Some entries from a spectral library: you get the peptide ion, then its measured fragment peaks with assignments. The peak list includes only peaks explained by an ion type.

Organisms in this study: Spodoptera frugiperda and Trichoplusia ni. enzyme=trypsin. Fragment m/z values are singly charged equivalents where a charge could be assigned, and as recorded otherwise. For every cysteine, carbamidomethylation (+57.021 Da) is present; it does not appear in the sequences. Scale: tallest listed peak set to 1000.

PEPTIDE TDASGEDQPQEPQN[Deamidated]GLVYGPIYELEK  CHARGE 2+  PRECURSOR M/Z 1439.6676
129.10 109 = y1-18,
130.09 55 = y1-17,
136.08 60 = Imm-Y,
147.11 135 = y1,
159.08 56 = internal AS,
183.15 92 = internal PI-28,
187.07 111 = internal DA,
198.12 62 = internal QP-28,
211.14 43 = internal PI,
217.08 143 = b2,
226.12 455 = internal QP,
230.11 50 = internal QE-28,
244.09 124 = internal DQ,
258.11 108 = internal QE,
258.14 142 = y2-18,
268.16 51 = internal GPI,
274.10 115 = internal DAS,
276.16 142 = y2,
288.12 107 = b3,
293.11 102 = internal YE,
302.10 71 = internal GED,
337.15 154 = internal PQE-18,
341.15 87 = internal DQP,
345.14 110 = internal ASGE,
355.16 658 = internal PQE,
357.14 68 = b4-18,
375.15 110 = b4,
389.13 185 = internal SGED,
389.24 272 = y3,
414.16 57 = b5-18,
430.16 73 = internal GEDQ,
431.23 45 = internal YGPI,
500.27 75 = y4-18,
503.25 92 = internal PIYE,
511.25 57 = internal PQN[Deamidated]GL,
518.28 263 = y4,
543.20 174 = b6-18,
561.21 161 = b6,
580.27 92 = internal PQEPQ,
610.32 141 = internal PQN[Deamidated]GLV,
658.23 127 = b7-18,
676.24 198 = b7,
681.35 426 = y5,
695.30 123 = internal PQEPQN[Deamidated],
786.29 309 = b8-18,
804.30 275 = b8,
891.48 423 = y7,
948.50 908 = y8,
1029.42 43 = b10,
1111.57 782 = y9,
1140.45 105 = b11-18,
1158.45 137 = b11,
1210.64 297 = y10,
1323.72 91 = y11,
1380.74 491 = y12,
1495.77 320 = y13,
1702.86 85 = y15-18,
1720.88 1000 = y15,
1831.91 67 = y16-18,
2075.03 86 = y18,
2076.04 137 = y18+i,
2185.09 50 = y19-18
Conf.: 99%